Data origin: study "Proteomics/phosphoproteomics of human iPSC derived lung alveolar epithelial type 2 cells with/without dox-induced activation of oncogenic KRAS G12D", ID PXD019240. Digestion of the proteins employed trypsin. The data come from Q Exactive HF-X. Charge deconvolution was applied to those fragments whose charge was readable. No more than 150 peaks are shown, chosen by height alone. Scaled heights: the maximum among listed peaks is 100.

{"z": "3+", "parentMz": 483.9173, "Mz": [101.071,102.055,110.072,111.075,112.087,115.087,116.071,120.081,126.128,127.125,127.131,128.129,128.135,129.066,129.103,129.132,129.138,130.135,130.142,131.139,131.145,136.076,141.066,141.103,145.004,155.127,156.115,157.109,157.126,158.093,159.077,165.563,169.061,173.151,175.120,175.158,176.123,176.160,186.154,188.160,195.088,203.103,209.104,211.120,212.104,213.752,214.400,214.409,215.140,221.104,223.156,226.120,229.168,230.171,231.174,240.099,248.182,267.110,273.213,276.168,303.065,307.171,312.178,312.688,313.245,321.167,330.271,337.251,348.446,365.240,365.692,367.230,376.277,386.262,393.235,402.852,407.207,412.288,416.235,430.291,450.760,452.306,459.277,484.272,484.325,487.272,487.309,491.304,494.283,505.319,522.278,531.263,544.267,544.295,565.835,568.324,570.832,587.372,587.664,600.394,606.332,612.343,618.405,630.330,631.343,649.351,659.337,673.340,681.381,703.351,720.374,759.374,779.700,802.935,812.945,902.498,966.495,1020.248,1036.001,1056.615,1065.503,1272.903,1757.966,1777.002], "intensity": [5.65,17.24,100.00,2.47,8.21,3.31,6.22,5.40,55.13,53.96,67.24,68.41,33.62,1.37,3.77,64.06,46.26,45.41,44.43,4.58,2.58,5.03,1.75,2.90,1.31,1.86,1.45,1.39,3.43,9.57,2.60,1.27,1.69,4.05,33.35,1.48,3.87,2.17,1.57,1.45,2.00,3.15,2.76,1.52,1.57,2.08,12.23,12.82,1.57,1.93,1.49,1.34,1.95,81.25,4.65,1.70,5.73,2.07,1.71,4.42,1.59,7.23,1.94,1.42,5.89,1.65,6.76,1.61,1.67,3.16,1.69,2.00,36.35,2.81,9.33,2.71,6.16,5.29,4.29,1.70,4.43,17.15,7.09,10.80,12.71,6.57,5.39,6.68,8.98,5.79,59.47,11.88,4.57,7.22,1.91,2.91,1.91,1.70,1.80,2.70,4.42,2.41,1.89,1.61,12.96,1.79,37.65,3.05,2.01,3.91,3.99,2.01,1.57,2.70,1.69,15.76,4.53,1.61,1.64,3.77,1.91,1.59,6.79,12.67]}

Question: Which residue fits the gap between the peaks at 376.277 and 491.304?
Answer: Gap: 115.027 | Match: aspartate (D) | Residue mass: 115.027

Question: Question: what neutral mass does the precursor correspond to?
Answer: The neutral mass is 1448.730 Da, from (m/z − 1.00728) × 3.

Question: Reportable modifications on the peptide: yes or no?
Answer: Yes, report a TMT 6/10/11-plex tag on the N-terminus and a TMT 6/10/11-plex tag on K8.

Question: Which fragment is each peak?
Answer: 376.277 is y1 | 491.304 is y2 | 606.332 is y3 | 720.374 is y4 | 393.235 is b1 | 522.278 is b2 | 659.337 is b3 | 365.692 is b4^2+ | 703.351 is y4-17 | 321.167 is b3-18^2+ | 365.240 is a1 | 494.283 is a2 | 631.343 is a3 | 102.055 is imm E | 110.072 is imm H | 136.076 is imm Y | 230.171 is tag ion | 126.128 is reporter | 127.125 is reporter | 127.131 is reporter | 128.129 is reporter | 128.135 is reporter | 129.132 is reporter | 129.138 is reporter | 130.135 is reporter | 130.142 is reporter | 131.139 is reporter | 131.145 is reporter | 111.075 is imm H M+1 | 231.174 is tag ion M+1

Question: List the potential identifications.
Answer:
1. [+229.1629]-YEHANDDK[+229.1629] (99%)

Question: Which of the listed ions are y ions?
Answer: y1, y2, y3 and y4.

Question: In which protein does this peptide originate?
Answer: Pyridoxal-dependent decarboxylase domain-containing protein 1 (PDXDC1, Q6P996), residues 525 to 532.

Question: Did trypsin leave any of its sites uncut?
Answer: None present.